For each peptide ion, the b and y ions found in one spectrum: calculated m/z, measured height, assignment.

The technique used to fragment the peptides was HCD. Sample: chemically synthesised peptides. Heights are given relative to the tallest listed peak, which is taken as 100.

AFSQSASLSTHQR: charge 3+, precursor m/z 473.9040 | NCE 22
• 219.11 Th / 17 b2
• 303.18 Th / 2 y2
• 306.14 Th / 2 b3
• 414.72 Th / 2 y7^2
• 440.24 Th / 2 y3
• 493.75 Th / 20 y9^2
• 541.28 Th / 2 y4
• 557.78 Th / 9 y10^2
• 601.30 Th / 100 y11^2
• 628.32 Th / 5 y5
• 674.83 Th / 5 y12^2
• 741.40 Th / 2 y6
• 828.43 Th / 3 y7
• 899.47 Th / 2 y8
• 986.50 Th / 5 y9

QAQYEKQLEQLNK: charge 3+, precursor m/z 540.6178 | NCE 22
• 147.11 Th / 9 y1
• 200.10 Th / 18 b2
• 261.16 Th / 14 y2
• 316.17 Th / 2 y5^2
• 328.16 Th / 5 b3
• 372.72 Th / 7 y6^2
• 374.24 Th / 9 y3
• 374.68 Th / 5 b6^2
• 436.75 Th / 9 y7^2
• 495.26 Th / 2 b8^2
• 500.79 Th / 36 y8^2
• 502.30 Th / 27 y4
• 559.78 Th / 2 b9^2
• 565.31 Th / 45 y9^2
• 631.34 Th / 48 y5
• 646.85 Th / 100 y10^2
• 710.88 Th / 43 y11^2
• 737.37 Th / 2 b12^2
• 744.43 Th / 25 y6
• 746.39 Th / 20 y12^2
• 748.36 Th / 7 b6
• 872.48 Th / 7 y7

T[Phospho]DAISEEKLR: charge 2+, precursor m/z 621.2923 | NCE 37
• 175.12 Th / 13 y1
• 288.20 Th / 5 y2
• 297.05 Th / 2 b2
• 368.09 Th / 2 b3
• 381.21 Th / 9 y6^2
• 416.30 Th / 8 y3
• 437.75 Th / 6 y7^2
• 473.27 Th / 6 y8^2
• 530.79 Th / 3 y9^2
• 545.34 Th / 14 y4
• 674.38 Th / 14 y5
• 761.42 Th / 100 y6
• 874.50 Th / 62 y7
• 945.54 Th / 12 y8
• 1060.56 Th / 11 y9

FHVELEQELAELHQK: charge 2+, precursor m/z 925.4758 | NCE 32
• 147.11 Th / 3 y1
• 275.17 Th / 7 y2
• 285.13 Th / 100 b2
• 384.20 Th / 41 b3
• 412.23 Th / 23 y3
• 513.25 Th / 17 b4
• 525.31 Th / 12 y4
• 598.80 Th / 2 b10^2
• 626.33 Th / 9 b5
• 654.36 Th / 9 y5
• 725.39 Th / 12 y6
• 755.37 Th / 7 b6
• 788.39 Th / 3 b13^2
• 838.48 Th / 9 y7
• 851.94 Th / 10 y14^2
• 852.42 Th / 6 b14^2
• 883.43 Th / 5 b7
• 967.52 Th / 8 y8
• 1012.47 Th / 7 b8
• 1095.58 Th / 10 y9
• 1125.56 Th / 7 b9
• 1196.59 Th / 6 b10
• 1224.62 Th / 14 y10
• 1325.64 Th / 8 b11
• 1337.71 Th / 15 y11
• 1438.72 Th / 5 b12
• 1466.75 Th / 22 y12
• 1565.82 Th / 30 y13
• 1575.78 Th / 2 b13

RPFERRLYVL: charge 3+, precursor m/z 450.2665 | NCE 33
• 132.10 Th / 49 y1
• 231.17 Th / 9 y2
• 254.16 Th / 7 b2
• 343.69 Th / 6 b5^2
• 401.23 Th / 8 b3
• 410.26 Th / 33 y6^2
• 421.74 Th / 7 b6^2
• 530.27 Th / 26 b4
• 548.32 Th / 6 y8^2
• 559.81 Th / 10 b8^2
• 596.85 Th / 100 y9^2
• 609.35 Th / 6 b9^2
• 663.42 Th / 6 y5

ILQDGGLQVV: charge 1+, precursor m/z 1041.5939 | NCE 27
• 227.18 Th / 3 b2
• 345.21 Th / 7 y3
• 355.23 Th / 8 b3
• 470.26 Th / 8 b4
• 527.28 Th / 5 b5
• 572.34 Th / 5 y6
• 584.30 Th / 35 b6
• 687.37 Th / 6 y7
• 697.39 Th / 57 b7
• 815.43 Th / 23 y8
• 825.45 Th / 89 b8
• 924.51 Th / 100 b9
• 928.51 Th / 4 y9

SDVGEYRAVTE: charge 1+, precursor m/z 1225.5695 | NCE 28
• 488.20 Th / 3 b5
• 575.31 Th / 2 y5
• 651.26 Th / 3 b6
• 738.38 Th / 25 y6
• 807.36 Th / 8 b7
• 878.40 Th / 2 b8
• 924.44 Th / 3 y8
• 1023.51 Th / 100 y9
• 1078.52 Th / 6 b10